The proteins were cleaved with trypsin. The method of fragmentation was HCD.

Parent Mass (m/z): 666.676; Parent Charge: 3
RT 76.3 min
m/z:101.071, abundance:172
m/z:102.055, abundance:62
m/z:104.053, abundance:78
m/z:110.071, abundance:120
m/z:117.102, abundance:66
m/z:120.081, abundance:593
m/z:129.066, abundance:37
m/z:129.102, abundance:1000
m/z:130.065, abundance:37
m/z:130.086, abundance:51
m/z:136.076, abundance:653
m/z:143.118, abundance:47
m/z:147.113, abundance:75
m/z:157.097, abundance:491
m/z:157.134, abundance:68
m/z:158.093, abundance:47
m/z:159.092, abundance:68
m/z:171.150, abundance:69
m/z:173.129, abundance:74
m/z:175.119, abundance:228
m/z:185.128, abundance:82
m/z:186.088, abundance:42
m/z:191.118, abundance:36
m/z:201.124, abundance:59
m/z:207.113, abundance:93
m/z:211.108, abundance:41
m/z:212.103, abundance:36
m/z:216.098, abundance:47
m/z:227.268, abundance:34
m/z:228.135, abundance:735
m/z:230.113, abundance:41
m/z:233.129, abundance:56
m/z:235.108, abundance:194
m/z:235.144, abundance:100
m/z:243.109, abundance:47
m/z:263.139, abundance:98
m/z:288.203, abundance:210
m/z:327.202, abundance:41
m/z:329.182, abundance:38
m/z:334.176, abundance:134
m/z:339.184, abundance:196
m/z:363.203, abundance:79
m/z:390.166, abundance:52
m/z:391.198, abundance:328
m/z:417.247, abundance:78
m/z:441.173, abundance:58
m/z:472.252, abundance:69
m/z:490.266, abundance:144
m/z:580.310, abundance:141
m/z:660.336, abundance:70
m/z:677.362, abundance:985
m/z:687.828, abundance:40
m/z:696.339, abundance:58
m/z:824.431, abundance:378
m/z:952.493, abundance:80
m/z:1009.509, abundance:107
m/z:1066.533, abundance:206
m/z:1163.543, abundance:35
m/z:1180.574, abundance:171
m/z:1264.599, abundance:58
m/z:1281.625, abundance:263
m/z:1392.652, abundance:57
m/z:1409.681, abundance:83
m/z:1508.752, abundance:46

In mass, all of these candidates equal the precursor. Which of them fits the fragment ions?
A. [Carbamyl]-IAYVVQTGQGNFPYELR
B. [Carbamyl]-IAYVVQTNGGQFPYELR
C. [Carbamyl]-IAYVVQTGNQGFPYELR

The answer is B.

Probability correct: 85%
Identified fragments:
ion	m/z
immonium Q	101.07
immonium E	102.06
immonium F	120.08
a1	129.10
immonium Y	136.08
b1	157.10
y1-NH3	158.09
y1	175.12
internal GQ	186.09
internal AY-CO	207.11
internal QT-H2O	212.10
internal TN	216.10
b2	228.14
internal QT	230.11
internal AY	235.11
internal YV-CO	235.14
internal GGQ	243.11
internal YV	263.14
y2	288.20
internal VVQ	327.20
internal VQT	329.18
internal AYV	334.18
y5^2	339.18
a3	363.20
internal PYE	390.17
b3	391.20
y3	417.25
b4-H2O	472.25
b4	490.27
y4	580.31
y5-NH3	660.34
y5	677.36
y12-H2O^2	696.34
y6	824.43
y7	952.49
y8	1009.51
y9	1066.53
y10-NH3	1163.54
y10	1180.57
y11-NH3	1264.60
y11	1281.63
y12-NH3	1392.65
y12	1409.68
y13	1508.75